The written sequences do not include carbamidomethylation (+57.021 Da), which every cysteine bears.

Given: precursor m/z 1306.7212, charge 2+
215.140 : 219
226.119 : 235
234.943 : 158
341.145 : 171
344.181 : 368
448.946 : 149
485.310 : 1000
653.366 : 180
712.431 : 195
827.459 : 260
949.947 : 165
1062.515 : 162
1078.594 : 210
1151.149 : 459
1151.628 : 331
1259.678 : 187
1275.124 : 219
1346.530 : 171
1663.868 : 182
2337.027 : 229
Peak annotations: 485.31 (y_4), 712.43 (y_6 +NL), 1078.59 (y_19^2), 215.14 (b_2 +TL), 344.18 (b_3 +E)
First choice: TLEILDVSNNNLNLFSLNLPQLK
Confidence: possible
Also possible: nothing close
Measured neutral mass: 2611.428 Da

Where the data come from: Species: Homo sapiens. Sample details: run type: fraction series; material: kidney cortex biopsy, pooled; fraction: gel slice 08. Digest: trypsin. Mass spectrometer used: Q Exactive HF.